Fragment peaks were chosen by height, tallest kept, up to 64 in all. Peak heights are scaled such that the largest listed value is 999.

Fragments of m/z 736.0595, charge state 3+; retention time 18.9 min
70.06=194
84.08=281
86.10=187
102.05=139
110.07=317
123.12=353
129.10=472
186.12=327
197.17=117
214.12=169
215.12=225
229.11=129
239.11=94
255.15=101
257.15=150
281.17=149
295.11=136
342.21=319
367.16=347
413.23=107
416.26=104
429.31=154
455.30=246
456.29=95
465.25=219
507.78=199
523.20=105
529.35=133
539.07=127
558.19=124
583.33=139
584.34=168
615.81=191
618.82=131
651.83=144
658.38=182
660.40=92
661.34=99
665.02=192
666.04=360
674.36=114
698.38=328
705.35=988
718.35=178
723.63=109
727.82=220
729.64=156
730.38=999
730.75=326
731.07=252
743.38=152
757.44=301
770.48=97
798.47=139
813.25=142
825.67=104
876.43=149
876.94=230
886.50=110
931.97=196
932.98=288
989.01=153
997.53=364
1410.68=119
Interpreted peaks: y4 416.26, y5 529.35, y6 658.38, y7 757.44, y8 886.50, y9++ 507.78, y15++ 876.43, y16++ 932.98, y17+++ 665.02, b2 214.12, b3 342.21, b4 455.30, b5 584.34, b7 798.47, y9-NH3 997.53, b11-H2O++ 651.83, a2 186.12, p-NH3+++ 730.38, int. PC(cam)HQ 523.20, P immonium 70.06, K-NH3 immonium 84.08, L/I immonium 86.10, E immonium 102.05, H immonium 110.07, y15++ iso1 876.94
Leading candidate: NVKIETLPC(cam)HQEVELAAVR
Posterior probability: 99%
Could also be: -
Mods: carbamidomethylation on C9 | Chemical formula: C95H160N28O30S | Calculated monoisotopic mass: 2205.1576 Da | Error: -0.4 ppm | Order not shown by the fragments: N1-V2, T6-L7, P8-H10, A16-R19

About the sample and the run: The peptides come from proteins digested with trypsin. Fragmentation used: CID.